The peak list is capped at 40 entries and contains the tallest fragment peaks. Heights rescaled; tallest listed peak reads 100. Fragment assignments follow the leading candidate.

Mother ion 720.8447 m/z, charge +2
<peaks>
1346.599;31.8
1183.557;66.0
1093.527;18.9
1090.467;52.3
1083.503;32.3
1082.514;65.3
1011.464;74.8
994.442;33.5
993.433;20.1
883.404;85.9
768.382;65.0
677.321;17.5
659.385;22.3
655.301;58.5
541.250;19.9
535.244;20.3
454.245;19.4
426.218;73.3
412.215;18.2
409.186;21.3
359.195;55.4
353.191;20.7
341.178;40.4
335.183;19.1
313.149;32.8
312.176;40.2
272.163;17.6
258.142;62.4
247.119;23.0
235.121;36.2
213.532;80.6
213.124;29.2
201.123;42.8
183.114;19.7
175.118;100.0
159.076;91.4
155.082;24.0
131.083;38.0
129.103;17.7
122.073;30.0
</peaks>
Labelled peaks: 175.118: y1, 159.076: b2, 883.404: y7, 1011.464: y8, 426.218: y3, 1183.557: y10, 1082.514: y9, 768.382: y6, 258.142: b3, 655.301: y5, 359.195: b4, 201.123: internal-VT, 341.178: b4-18, 312.176: y2, 131.083: a2, 994.442: y8-17, 993.433: y8-18, 541.250: y4, 183.114: internal-VT-18, 412.215: b5-18, 272.163: internal-AVT, 677.321: y12^2
ID: SAVTAQDINDNHR [99%]
Mods: none
Formula: C57H93N21O23
Intensity explained: 68%
Cleavages seen: 12 of 12
Stretches of unproven order: none

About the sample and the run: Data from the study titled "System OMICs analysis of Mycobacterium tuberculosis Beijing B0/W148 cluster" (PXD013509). Sample: Mycobacterium tuberculosis. Sample conditions: material: cells; medium: Middlebrook 7H9 with OADC; extract: whole-cell lysate, in-gel trypsin digest. Protease used: trypsin. MS used: Q Exactive.